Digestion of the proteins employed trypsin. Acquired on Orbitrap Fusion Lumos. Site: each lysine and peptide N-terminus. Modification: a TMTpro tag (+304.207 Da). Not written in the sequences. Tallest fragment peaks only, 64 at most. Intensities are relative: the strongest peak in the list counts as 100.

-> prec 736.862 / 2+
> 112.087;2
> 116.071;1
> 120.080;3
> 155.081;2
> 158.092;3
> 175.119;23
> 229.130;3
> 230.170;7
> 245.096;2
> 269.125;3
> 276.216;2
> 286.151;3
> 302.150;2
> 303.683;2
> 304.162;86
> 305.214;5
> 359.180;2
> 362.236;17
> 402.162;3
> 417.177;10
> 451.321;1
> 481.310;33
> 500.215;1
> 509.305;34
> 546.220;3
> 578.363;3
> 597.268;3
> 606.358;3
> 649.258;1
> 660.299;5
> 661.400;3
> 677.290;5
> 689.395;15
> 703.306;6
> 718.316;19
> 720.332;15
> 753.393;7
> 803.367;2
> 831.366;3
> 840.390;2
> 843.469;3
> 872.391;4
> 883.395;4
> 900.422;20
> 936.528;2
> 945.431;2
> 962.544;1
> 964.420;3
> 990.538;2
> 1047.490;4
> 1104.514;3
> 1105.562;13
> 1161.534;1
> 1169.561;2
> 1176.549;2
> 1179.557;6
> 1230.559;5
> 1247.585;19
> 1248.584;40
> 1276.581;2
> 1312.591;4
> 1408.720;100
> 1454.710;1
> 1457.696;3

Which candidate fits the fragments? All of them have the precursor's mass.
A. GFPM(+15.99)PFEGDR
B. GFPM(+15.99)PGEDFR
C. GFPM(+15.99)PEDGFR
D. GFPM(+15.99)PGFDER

D: GFPM(+15.99)PGFDER. The counts of b and y ions that match are 7 for A, 7 for B, 7 for C and 9 for D.

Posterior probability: 99%
Fragment annotation: 112.087 (imm(R-NH3)); 120.080 (imm(F)); 155.081 (PG internal); 158.092 (y1-NH3+); 175.119 (y1+); 245.096 (PM(+15.99) internal); 286.151 (y2-H2O+); 302.150 (PGF internal); 304.162 (y2+); 305.214 (tag ion); 362.236 (b1+); 402.162 (y3-NH3+); 417.177 (PGFD internal); 481.310 (a2+); 509.305 (b2+); 546.220 (PGFDE internal); 578.363 (a3+); 606.358 (b3+); 689.395 (b4-CH4SO+); 703.306 (y6-NH3+); 720.332 (y6+); 753.393 (b4+); 803.367 (y7-CH4SO+); 843.469 (b6-CH4SO+); 900.422 (y8-CH4SO+); 964.420 (y8+); 990.538 (b7-CH4SO+); 1047.490 (y9-CH4SO+); 1105.562 (b8-CH4SO+); 1169.561 (b8+)